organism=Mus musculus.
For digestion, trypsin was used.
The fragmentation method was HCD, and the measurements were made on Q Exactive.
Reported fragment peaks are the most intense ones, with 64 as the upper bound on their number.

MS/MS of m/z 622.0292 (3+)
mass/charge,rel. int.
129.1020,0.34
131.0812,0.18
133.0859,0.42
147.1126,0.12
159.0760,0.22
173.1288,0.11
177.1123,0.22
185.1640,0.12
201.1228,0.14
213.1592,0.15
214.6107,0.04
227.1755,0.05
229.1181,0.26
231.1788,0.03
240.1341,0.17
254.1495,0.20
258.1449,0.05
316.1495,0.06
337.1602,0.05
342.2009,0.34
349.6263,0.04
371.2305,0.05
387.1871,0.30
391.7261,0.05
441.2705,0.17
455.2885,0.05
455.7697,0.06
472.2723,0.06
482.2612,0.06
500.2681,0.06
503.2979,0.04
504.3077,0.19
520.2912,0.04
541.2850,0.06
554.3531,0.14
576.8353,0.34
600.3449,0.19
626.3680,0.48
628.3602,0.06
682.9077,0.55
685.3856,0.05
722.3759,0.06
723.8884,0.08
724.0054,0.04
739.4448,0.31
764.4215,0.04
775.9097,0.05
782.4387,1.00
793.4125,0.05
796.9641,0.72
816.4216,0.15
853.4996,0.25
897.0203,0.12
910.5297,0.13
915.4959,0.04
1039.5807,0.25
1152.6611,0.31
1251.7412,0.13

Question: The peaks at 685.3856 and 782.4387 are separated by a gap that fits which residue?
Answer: With a residue mass of 97.0528, proline (P) matches the gap of 97.0531.

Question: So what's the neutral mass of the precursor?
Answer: 1863.066 Da, i.e. (m/z − 1.00728) × 3.

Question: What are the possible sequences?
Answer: ASIDILVIEKPGPPSSIK 99%

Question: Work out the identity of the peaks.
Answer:
y1-H2O 129.1020
a2 131.0812
y1 147.1126
b2 159.0760
int. SI-CO 173.1288
int. LV-CO 185.1640
int. SI 201.1228
int. LV 213.1592
int. IL 227.1755
int. ID 229.1181
int. EK-H2O 240.1341
b3-H2O 254.1495
int. EK 258.1449
int. SID 316.1495
int. IDI 342.2009
int. IEK 371.2305
b4 387.1871
y8^2+ 391.7261
int. DILV 441.2705
int. IDIL 455.2885
y9^2+ 455.7697
a5 472.2723
b5-H2O 482.2612
b5 500.2681
y10^2+ 520.2912
y11^2+ 576.8353
y12^2+ 626.3680
y6 628.3602
y13^2+ 682.9077
y7 685.3856
y14^2+ 739.4448
y8-H2O 764.4215
y8 782.4387
y15^2+ 796.9641
y16^2+ 853.4996
y17^2+ 897.0203
y9 910.5297
y10 1039.5807
y11 1152.6611
y12 1251.7412

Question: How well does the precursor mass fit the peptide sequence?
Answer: The computed m/z is 622.0312; the error is therefore -3.2 ppm.

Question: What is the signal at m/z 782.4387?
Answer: For m/z 782.4387, the assignment is y8: the last 8 residues (PGPPSSIK), charge 1+.